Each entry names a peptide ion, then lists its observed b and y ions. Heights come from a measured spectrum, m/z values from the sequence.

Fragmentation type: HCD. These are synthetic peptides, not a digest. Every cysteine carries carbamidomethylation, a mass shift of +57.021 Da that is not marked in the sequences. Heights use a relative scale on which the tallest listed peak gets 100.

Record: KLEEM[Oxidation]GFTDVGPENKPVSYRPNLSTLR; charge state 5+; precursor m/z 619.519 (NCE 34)
175.119 13 y1
242.186 3 b2
324.157 6 b5^2
352.668 2 b6^2
371.229 5 b3
426.202 1 b7^2
476.726 4 b8^2
478.785 1 y8^2
500.271 7 b4
510.963 1 y13^3
534.239 1 b9^2
548.978 3 y14^3
560.317 3 y9^2
591.992 2 y15^3
603.833 16 y10^2
624.343 27 y16^3
643.350 47 y17^3
647.307 5 b5
653.367 10 y11^2
676.373 15 y18^3
701.894 100 y12^2
703.410 10 y6
704.328 21 b6
714.715 7 y19^3
748.397 9 y20^3
765.941 10 y13^2
800.462 6 y7
822.963 15 y14^2
851.397 7 b7
887.484 8 y15^2
936.010 8 y16^2
964.521 9 y17^2
1014.055 2 y18^2
1067.471 9 b9

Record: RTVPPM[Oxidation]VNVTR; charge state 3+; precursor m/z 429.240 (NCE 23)
175.119 5 y1
227.642 41 b4^2
245.143 1 y4^2
276.167 71 y2
276.169 71 b5^2
294.677 7 y5^2
349.686 49 b6^2
357.224 100 b3
375.235 18 y3
399.221 5 b7^2
416.721 5 y7^2
454.277 11 b4
456.242 3 b8^2
465.247 30 y8^2
489.278 65 y4
505.776 11 b9^2
588.346 82 y5
698.365 36 b6
735.382 13 y6
797.434 4 b7
832.435 11 y7

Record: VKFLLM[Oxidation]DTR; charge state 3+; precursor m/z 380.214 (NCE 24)
175.119 5 y1
228.171 10 b2
269.618 9 y4^2
276.167 100 y2
301.207 1 b5^2
326.160 16 y5^2
374.725 1 b6^2
375.239 6 b3
382.702 3 y6^2
391.194 50 y3
456.236 9 y7^2
520.284 98 y8^2
538.229 74 y4
601.407 11 b5
651.313 30 y5
764.397 31 y6
911.466 13 y7